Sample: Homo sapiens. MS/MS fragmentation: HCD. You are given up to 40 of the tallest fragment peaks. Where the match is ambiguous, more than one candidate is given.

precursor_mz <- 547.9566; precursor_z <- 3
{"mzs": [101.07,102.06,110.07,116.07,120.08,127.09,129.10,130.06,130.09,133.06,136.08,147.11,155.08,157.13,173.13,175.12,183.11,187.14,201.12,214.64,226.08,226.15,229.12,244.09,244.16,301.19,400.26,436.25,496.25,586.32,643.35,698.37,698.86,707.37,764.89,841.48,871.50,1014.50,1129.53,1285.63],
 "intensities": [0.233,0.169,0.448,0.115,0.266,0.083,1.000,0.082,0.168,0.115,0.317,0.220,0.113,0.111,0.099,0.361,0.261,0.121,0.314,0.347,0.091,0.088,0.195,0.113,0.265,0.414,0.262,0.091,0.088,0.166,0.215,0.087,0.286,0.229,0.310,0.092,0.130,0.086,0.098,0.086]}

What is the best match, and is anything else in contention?
1) LDQNSNVSRVEVGPK 0.99

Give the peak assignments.
y1-H2O: 129.10
y3: 301.19
a2: 201.12
y14^2: 764.89
y13-NH3^2: 698.86
y2: 244.16
y4: 400.26
imm(Q): 101.07
y13^2: 707.37
y1: 147.11
y12^2: 643.35
b2: 229.12
imm(E): 102.06
y1-NH3: 130.09
y11^2: 586.32
y8: 871.50
internal-DQ: 244.09
internal-GP: 155.08
y8^2: 436.25
y2-H2O: 226.15
y13-H2O^2: 698.37
b9: 1014.50
internal-GP-CO: 127.09